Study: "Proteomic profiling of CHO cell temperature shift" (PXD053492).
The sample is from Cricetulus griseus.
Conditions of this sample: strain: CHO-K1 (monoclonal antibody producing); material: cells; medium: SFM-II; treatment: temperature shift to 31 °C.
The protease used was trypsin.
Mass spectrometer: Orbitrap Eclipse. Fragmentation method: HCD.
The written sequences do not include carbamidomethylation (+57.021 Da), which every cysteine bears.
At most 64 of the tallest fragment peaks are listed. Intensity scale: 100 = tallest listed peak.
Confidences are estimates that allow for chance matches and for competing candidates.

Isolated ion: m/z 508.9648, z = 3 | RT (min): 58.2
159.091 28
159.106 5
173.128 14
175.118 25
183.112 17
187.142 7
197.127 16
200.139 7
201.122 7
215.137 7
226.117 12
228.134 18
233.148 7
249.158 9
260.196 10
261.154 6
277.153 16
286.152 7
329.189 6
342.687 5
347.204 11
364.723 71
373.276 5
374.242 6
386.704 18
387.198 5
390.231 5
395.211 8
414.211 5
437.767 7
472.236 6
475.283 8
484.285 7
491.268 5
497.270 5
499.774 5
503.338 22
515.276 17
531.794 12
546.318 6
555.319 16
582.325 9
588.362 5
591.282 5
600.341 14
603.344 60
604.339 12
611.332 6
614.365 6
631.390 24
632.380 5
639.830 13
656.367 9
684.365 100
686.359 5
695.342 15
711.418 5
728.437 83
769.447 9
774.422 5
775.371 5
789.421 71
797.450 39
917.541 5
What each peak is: 631.390 -> y5 | 728.437 -> y6 +P | 364.723 -> y6++ | 484.285 -> b4 | 555.319 -> b5 +A | 684.365 -> b6 +E | 342.687 -> b6++ | 797.450 -> b7 +L | 200.139 -> y3-NH3++ | 614.365 -> y5-NH3 | 711.418 -> y6-NH3 | 656.367 -> a6
Rank 1: DRVLAELPQSLRK
Confidence in the match: 99%
Modified residues: none | Elemental formula: C66H117N21O20 | Calculated mass: 1523.8784 Da | Precursor mass error: -3.8 ppm | Protein match: Ras-related protein Rab-34 (Rab34, A0A9J7K0Q7) | Taxon: Cricetulus griseus | Precursor neutral mass: 1523.873 Da | Stretches of unproven order: D1-L4, Q9-K13
Further peaks fit a co-eluting peptide: GAVWGATLNK, charge 2, m/z 508.78; its peaks: 228.134 -> b3 | 261.154 -> y2 | 374.242 -> y3 | 414.211 -> b4 | 475.283 -> y4 | 603.344 -> y6 | 789.421 -> y7